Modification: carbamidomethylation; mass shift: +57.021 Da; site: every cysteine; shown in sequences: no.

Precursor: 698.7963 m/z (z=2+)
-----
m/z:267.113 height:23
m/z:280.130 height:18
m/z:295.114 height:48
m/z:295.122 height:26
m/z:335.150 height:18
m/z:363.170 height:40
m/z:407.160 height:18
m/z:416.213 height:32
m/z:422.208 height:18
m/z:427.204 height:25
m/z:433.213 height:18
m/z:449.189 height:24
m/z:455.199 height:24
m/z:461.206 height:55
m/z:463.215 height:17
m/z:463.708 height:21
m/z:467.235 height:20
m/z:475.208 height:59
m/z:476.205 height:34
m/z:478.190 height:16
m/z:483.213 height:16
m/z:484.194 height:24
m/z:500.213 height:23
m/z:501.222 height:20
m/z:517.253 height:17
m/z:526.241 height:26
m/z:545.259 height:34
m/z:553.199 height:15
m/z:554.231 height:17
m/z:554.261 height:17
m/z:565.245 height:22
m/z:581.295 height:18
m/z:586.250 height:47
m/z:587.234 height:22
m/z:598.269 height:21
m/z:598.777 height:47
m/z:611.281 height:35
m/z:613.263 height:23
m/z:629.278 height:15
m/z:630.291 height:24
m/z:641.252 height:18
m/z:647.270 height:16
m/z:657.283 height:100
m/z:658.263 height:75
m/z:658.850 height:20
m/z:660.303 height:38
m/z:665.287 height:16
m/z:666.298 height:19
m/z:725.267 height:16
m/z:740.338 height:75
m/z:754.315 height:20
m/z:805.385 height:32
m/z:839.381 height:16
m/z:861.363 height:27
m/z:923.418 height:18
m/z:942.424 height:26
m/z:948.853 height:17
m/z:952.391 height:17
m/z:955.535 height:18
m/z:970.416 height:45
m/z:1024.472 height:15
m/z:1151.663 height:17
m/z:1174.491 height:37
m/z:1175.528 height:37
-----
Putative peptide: MYYQAPSEFGFG
Chance of being right: 0.99
Chemical formula: C66H85N13O19S | Calculated monoisotopic mass: 1395.5805 Da | Mass error: -1.8 ppm | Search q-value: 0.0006 | Observed mass: 1395.578 Da | Stretches of unproven order: M1-Y2, Y3-Q4, S7-E8, F11-G12
Labelled peaks: 280.130 is y3 | 427.204 is y4 | 740.338 is y7 | 295.114 is b2 | 586.250 is b4 | 657.283 is b5 | 754.315 is b6 | 970.416 is b8 | 1174.491 is b10 | 952.391 is b8-H2O | 267.113 is a2 | 363.170 is internal YQA | 455.199 is internal YYQ | 461.206 is internal PSEF

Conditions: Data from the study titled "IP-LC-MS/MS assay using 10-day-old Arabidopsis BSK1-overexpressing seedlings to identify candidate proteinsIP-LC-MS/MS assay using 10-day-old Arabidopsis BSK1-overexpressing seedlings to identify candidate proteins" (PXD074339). The material is from Arabidopsis thaliana. The sample: material: seedlings; time: 10 days; extract: anti-GFP immunoprecipitation. Digestion: trypsin. Instrument = timsTOF Pro; fragmentation = CID.